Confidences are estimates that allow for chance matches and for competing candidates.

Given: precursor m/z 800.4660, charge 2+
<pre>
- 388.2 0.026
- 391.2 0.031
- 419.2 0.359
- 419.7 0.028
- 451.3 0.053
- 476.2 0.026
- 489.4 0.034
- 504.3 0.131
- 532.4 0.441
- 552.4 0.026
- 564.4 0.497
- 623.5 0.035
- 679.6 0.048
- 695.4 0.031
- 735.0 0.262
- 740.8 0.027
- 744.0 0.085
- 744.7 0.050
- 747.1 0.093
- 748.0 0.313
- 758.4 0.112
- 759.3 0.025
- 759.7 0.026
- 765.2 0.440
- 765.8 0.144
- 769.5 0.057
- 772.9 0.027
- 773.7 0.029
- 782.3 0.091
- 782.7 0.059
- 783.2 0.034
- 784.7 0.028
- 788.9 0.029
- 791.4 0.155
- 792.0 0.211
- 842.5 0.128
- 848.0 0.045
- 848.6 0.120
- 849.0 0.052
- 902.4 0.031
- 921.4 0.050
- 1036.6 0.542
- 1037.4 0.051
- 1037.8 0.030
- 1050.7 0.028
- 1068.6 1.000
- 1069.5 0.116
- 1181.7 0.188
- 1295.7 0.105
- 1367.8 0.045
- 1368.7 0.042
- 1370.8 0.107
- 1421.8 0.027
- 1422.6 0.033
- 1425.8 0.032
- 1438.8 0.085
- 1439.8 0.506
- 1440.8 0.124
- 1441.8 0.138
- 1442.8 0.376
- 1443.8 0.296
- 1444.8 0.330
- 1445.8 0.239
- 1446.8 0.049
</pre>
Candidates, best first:
#1 [TMTpro]-NLPEYDK[TMTpro]L (prob. 99%)
Mods: a TMTpro tag on the N-terminus and a TMTpro tag on K7 | Error: +0.6 ppm | Share of listed intensity explained: 46% | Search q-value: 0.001 | Protein: NADH-quinone oxidoreductase subunit D (nuoD, A0A291QDT1) | Specificity: one end was not made by the enzyme | Order taken from the database: P3-E4
Fragment assignments:
- a1, 391.2
- b1, 419.2
- a2, 504.3
- b2, 532.4
- y2, 564.4
- y3, 679.6
- b7^2+, 735.0
- b4, 758.4
- b4 iso1, 759.3
- p-H2O^2+, 791.4
- y4, 842.5
- b5, 921.4
- b6, 1036.6
- b6 iso1, 1037.4
- y6-H2O, 1050.7
- y6, 1068.6
- y6 iso1, 1069.5
- y7, 1181.7

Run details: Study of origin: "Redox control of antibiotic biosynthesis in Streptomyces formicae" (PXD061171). Derived from Streptomyces formicae. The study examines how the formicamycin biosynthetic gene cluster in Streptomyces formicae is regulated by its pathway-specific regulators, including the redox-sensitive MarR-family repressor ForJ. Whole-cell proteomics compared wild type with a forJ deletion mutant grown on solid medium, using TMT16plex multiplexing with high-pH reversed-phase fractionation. The sample: material: whole-cell biomass; medium: SFM agar; time: 5 days growth. The digesting enzyme was trypsin. Spectra were acquired by CID fragmentation; the instrument was Orbitrap Eclipse. Fragment m/z values are accurate only to about 0.5.